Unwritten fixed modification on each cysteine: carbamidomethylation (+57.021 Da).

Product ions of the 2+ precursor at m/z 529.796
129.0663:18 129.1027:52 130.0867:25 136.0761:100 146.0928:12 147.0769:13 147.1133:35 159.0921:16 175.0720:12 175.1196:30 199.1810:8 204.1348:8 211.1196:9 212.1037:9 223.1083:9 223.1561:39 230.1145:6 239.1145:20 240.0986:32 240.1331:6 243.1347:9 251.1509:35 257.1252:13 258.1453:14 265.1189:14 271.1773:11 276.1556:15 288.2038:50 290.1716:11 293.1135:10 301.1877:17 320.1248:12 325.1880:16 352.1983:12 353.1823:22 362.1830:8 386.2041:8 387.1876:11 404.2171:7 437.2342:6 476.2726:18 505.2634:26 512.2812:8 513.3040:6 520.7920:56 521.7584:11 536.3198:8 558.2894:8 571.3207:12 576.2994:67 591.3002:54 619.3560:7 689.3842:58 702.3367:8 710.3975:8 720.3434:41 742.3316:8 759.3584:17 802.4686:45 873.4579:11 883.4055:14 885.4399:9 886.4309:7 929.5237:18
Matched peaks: 576.30 y5, 689.38 y6, 520.79 prec-H2O++, 129.10 y1-H2O, 802.47 y7, 147.11 y1, 240.10 b2-NH3, 505.26 y4, 130.09 y1-NH3, 353.18 b3-NH3, 239.11 b2-H2O, 276.16 y2, 258.15 y2-H2O, 257.13 b2, 352.20 b3-H2O, 387.19 y3-NH3, 536.32 b5-H2O, 558.29 y5-H2O, 386.20 y3-H2O, 404.22 y3
Plausible peptides:
  QQIIATQEK, very high, 99%
PTMs: none | Theoretical neutral mass: 1057.5768 Da | Explained intensity: 41% | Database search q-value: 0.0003 | Source protein: Rootletin (CROCC, Q5TZA2) | Observed mass: 1057.577 Da | Residues the ladder does not order: none

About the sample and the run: Sample origin: Homo sapiens. Sample details: material: stress granule immunoprecipitate; genotype: FUS wild type; treatment: anti-GFP pull-down (GFP-G3BP1); stress: sodium arsenite 0.5 mM. Cleaved with trypsin. Spectra were acquired by HCD fragmentation; the instrument was Orbitrap Exploris 480.